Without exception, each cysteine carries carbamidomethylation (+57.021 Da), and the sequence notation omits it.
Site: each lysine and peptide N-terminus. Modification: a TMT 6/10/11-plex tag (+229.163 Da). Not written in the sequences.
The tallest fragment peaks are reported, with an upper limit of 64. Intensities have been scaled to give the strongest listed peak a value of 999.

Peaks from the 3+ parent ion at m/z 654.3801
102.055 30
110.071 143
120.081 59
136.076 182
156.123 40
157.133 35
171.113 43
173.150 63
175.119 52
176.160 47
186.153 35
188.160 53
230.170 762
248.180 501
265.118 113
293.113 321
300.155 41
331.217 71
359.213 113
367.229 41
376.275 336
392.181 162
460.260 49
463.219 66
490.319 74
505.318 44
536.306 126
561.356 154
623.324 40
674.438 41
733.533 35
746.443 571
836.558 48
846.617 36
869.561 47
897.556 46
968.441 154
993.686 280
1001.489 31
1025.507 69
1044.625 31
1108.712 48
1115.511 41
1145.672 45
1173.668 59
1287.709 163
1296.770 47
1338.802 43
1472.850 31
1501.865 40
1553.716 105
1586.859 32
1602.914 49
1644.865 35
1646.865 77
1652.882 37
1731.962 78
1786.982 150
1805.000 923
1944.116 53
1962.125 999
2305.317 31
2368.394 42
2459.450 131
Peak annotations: cleaved tag 230.170, y1 376.275, y4 993.686, imm Y 136.076, b6 968.441, b1 359.213, a1 331.217, imm F 120.081, y9 1602.914, b2 460.260, y5 1108.712, y7 1338.802, b7 1115.511, y8 1501.865, b3 623.324, y3 846.617, y2 733.533, imm E 102.055
Putative peptide: ETYTEDFIKK
Assignment confidence: 0.99
Modified residues: only the fixed ones
Calculated monoisotopic mass: 1960.1126 Da
Backbone bonds with an ion: 8 of 9
Protein: Small ribosomal subunit protein uS9m (MRPS9, P82933)
Protein positions: 67-76
Species: Homo sapiens
Precursor neutral mass: 1960.118 Da

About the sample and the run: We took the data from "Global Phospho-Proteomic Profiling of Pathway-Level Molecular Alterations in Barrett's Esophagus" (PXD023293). In terms of species, the sample is from Homo sapiens. The sample: material: esophageal biopsy; multiplexed: Barrett's esophagus, paired adjacent normal and non-Barrett's control biopsies. The peptides come from proteins digested with trypsin. Instrument = Q Exactive HF-X. These are deconvoluted peaks, so an ion of higher charge, the precursor included, can appear at its 1+ m/z.